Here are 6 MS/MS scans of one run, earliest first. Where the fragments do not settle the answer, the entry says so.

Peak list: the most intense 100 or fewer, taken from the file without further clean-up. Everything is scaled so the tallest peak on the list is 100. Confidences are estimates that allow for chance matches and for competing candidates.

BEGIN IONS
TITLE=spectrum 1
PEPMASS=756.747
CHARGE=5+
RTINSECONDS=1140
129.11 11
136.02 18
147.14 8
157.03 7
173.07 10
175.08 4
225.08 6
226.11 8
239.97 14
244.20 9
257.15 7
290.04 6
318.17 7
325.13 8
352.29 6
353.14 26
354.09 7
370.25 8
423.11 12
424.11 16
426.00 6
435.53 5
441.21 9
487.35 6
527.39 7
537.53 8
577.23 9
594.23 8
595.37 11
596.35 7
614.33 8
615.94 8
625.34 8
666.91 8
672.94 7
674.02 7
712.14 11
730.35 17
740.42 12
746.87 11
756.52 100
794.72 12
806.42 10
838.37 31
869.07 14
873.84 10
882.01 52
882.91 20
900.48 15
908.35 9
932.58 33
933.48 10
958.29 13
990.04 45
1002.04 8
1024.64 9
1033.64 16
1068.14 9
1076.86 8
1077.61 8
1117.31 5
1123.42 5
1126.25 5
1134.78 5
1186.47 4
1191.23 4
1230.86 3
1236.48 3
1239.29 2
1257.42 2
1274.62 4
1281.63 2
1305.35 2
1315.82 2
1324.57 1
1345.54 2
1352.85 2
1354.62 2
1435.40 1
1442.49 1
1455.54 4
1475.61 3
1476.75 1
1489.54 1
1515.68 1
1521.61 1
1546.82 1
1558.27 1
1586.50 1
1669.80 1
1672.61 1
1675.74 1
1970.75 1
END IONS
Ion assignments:
ion	m/z
y15^2+	882.01
y17^2+	990.04
y16^2+	932.58
y14^2+ or b8-NH3	838.37
b3-NH3	353.14
immonium Y	136.02
y12^2+ or a7	730.35
b4-NH3	424.11
y18^2+	1033.64
y7	900.48
b19^2+	958.29
b4-H2O	423.11
b7-H2O	740.42
y1-H2O or b2^2+	129.11
b6	595.37
y18-H2O^2+	1024.64
y19-H2O^2+	1068.14
y2	244.20
b6-H2O	577.23
b4	441.21
y2-H2O	226.11
y19^2+	1076.86
b3	370.25
y1	147.14
y11^2+	672.94
b3-NH3 13C	354.09
b2	257.15
b3-H2O	352.29
y20^2+	1134.78
y12-NH3	1442.49
y14	1675.74
Possible peptides:
#1 QQLAPGYPKAPGSSEDSSDTSSEDEEDAKRPQM[Oxidation]PK at M+1 (confidence 99%)
Stretches of unproven order: P5-G6, Y7-E15, S22-D24, E25-A28, K29-M33

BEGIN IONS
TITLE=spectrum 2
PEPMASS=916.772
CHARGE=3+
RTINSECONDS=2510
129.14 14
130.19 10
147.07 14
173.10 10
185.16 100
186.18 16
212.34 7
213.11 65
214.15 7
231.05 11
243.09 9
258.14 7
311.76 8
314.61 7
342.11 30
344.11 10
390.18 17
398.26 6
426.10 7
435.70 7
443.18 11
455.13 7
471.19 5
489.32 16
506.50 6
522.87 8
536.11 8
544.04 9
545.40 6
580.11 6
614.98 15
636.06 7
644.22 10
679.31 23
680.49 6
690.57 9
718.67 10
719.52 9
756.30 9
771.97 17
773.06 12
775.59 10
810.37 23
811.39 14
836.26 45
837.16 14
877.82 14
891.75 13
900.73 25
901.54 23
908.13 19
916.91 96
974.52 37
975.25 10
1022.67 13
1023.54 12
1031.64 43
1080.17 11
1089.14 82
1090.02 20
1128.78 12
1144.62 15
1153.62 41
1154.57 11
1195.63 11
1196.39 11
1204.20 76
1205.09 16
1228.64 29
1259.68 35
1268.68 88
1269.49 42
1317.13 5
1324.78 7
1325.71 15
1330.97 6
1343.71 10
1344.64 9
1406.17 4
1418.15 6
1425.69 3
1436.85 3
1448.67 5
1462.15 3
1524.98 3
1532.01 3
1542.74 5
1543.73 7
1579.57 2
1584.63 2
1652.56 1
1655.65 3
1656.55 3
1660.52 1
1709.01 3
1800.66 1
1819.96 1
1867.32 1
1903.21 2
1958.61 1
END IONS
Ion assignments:
ion	m/z
a2	185.16
y22^2+	1268.68
y19^2+	1089.14
y21^2+	1204.20
b2	213.11
y15^2+	836.26
y18^2+	1031.64
y20^2+	1153.62
y17^2+	974.52
y22-H2O^2+	1259.68
b3	342.11
y11	1228.64
y16^2+	900.73
y12^2+	679.31
y3	390.18
y14^2+	771.97
y4	489.32
y11^2+	614.98
y20-H2O^2+	1144.62
y1-H2O	129.14
y1	147.07
y18-H2O^2+	1022.67
b4	443.18
y19-H2O^2+	1080.17
b6^2+	344.11
y9^2+	522.87
y2-H2O	258.14
y4-H2O	471.19
y14	1542.74
Possible peptides:
#1 VLETEN[Deamidated]NFEEGQEPSATRNLVNEK (confidence 75%)
#2 VLETENN[Deamidated]FEEGQEPSATRNLVNEK (confidence 25%)
The doubt is over which residue is modified.

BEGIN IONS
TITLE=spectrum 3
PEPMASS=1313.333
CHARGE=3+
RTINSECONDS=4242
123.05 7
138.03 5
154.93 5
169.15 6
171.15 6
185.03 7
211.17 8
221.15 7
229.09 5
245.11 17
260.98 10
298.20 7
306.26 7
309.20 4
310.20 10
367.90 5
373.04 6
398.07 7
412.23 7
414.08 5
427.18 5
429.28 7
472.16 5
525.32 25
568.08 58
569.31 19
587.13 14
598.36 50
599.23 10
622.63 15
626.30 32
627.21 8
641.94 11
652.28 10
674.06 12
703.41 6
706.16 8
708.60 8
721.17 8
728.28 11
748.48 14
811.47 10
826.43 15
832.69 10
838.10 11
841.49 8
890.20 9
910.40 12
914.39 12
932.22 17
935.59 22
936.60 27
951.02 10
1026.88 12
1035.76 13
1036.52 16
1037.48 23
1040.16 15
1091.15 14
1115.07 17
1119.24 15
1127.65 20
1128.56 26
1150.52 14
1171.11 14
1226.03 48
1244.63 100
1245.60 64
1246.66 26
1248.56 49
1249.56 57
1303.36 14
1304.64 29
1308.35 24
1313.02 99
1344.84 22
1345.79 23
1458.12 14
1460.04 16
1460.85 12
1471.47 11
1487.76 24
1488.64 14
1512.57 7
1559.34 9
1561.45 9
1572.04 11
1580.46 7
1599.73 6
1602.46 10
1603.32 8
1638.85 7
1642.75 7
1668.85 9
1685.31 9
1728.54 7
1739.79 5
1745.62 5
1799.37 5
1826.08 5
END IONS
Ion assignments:
ion	m/z
y12	1248.56
y6	626.30
y22^2+	1128.56
y5	525.32
y26-H2O^2+	1308.35
b14	1487.76
b20^2+	1037.48
b26^2+	1344.84
y9	935.59
y18^2+	932.22
y10	1036.52
b22-H2O^2+	1150.52
b14 13C	1488.64
b12^2+	652.28
b17^2+	890.20
b16^2+	841.49
y6 13C	627.21
b2	211.17
b6-H2O	703.41
y35^2+	1799.37
Possible peptides:
#1 IPQEPRPSPEGDPSPPPPPTPM[Oxidation]SALVPDTPPDTPPALK at M+2 (confidence 90%)
Stretches of unproven order: I1-P2, E4-D12, P13-S14, P18-T20, P21-V26, P27-D28, P30-D32, P34-K38

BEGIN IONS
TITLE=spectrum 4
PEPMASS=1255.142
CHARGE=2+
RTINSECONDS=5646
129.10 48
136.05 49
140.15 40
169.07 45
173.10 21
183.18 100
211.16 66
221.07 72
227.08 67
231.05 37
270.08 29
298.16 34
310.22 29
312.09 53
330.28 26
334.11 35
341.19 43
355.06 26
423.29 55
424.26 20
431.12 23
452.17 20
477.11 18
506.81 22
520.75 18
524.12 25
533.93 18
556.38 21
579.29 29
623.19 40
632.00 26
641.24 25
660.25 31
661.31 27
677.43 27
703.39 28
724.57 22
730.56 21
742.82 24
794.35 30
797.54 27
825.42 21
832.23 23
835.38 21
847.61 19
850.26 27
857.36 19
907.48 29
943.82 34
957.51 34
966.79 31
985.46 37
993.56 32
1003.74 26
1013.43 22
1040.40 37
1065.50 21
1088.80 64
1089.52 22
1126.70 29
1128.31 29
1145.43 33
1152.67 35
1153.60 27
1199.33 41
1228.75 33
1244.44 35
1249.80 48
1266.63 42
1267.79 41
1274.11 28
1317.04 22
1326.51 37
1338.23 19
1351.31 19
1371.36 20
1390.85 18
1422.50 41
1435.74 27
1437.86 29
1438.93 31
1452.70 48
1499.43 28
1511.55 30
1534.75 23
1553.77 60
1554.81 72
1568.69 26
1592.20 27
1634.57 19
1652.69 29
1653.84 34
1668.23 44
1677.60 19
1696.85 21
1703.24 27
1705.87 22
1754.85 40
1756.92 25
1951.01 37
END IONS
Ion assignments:
ion	m/z
b2	221.07
y14 13C	1554.81
y20^2+	1088.80
y14	1553.77
y3	423.29
immonium Y	136.05
y13	1452.70
y12	1266.63
y12 13C	1267.79
b3	334.11
y11	1152.67
y15 13C	1653.84
y21^2+	1145.43
y7	794.35
y5	579.29
y8	907.48
y15	1652.69
y13-NH3	1435.74
y11 13C	1153.60
b4	431.12
y10	1065.50
y3 13C	424.26
b8	857.36
Possible peptides:
#1 GYLPEPVTVTWNSGTLTNGVRTF (confidence 99%)
Stretches of unproven order: G1-Y2, E5-T8, G14-T15, T17-N18, G19-V20, R21-F23

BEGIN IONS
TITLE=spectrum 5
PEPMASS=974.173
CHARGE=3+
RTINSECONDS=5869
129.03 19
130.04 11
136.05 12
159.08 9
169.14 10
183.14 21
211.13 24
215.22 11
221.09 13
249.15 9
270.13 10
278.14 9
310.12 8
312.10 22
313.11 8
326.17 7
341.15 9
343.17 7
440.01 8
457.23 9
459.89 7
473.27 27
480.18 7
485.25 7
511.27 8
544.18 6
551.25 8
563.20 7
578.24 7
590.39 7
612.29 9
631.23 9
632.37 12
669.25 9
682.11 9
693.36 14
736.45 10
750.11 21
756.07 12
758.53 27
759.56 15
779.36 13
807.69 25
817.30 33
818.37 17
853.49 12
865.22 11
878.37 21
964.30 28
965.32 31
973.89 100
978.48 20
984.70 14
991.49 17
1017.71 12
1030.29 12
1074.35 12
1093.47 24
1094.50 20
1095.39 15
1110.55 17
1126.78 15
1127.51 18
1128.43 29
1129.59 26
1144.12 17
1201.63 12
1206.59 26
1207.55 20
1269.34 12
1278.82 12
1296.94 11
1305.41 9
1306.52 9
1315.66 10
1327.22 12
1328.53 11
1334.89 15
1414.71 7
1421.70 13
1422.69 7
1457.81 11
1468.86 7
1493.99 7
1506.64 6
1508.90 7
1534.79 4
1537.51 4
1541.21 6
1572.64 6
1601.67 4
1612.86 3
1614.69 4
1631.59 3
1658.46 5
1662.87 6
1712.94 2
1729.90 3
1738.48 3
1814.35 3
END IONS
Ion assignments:
ion	m/z
y9	817.30
b10	1128.43
y10	964.30
y5	473.27
b10 13C	1129.59
y12	1206.59
b14^2+	807.69
y11	1093.47
b13^2+	750.11
y11 13C	1094.50
b17^2+	978.48
y12 13C	1207.55
y1-H2O	129.03
b10-H2O	1110.55
y9 13C	818.37
b12^2+	693.36
y13	1305.41
y13 13C	1306.52
y7	631.23
y6	544.18
y16	1662.87
b15	1712.94
Possible peptides:
#1 GLEESITRLEKEIDVLEFGESAPAASK at M+2 (confidence 99%)
Stretches of unproven order: G1-E10, G19-E20, P23-K27

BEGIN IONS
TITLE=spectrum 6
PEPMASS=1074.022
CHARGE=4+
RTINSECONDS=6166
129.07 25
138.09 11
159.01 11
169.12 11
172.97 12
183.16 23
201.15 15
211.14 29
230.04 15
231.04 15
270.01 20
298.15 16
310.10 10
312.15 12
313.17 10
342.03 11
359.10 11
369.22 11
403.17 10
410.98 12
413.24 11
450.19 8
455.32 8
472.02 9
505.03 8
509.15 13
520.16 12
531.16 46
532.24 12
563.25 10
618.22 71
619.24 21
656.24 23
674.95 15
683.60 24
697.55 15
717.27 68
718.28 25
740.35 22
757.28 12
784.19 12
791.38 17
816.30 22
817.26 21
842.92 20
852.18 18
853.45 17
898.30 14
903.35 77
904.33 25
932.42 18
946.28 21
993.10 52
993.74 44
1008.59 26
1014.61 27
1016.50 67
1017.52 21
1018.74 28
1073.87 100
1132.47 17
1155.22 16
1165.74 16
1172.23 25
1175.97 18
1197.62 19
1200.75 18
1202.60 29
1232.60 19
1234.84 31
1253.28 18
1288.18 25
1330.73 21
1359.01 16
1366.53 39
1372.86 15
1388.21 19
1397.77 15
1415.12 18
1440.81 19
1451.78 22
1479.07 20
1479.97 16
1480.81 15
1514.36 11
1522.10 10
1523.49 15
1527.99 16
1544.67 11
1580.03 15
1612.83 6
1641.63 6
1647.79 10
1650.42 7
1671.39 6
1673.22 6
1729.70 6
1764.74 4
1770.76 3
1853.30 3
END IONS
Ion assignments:
ion	m/z
y9	903.35
y6	618.22
y7	717.27
y10	1016.50
y5	531.16
b12	1366.53
y12	1202.60
b18^2+	1014.61
y7 13C	718.28
b23^2+	1288.18
y9 13C	904.33
y1-H2O	129.07
b12^2+	683.60
b6	656.24
b13^2+	740.35
y8	816.30
y6 13C	619.24
y10 13C	1017.52
b2	230.04
b5-H2O	509.15
y5 13C	532.24
b3-NH3	342.03
b3	359.10
b32-H2O^2+	1729.70
y33^2+	1770.76
Possible peptides:
#1 TQEPAEPQKDELLGFTDQSFSPEDAESLSVLSVVSPDTAK at M+1 (confidence 90%)
Stretches of unproven order: T1-Q2, P4-E6, Q8-L12, G14-Q18, S19-E23, D24-L28, S29-V30, P36-K40

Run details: The sample originates from Mus musculus. Conditions of this sample: strain: Swiss; material: brain synaptic membrane fraction; time: postnatal day 15; extract: co-immunoprecipitation, on-bead tryptic digest. Protein digestion was performed with trypsin. Instrument: Orbitrap Fusion, HCD. MS2 resolution: low (0.5 m/z tolerance).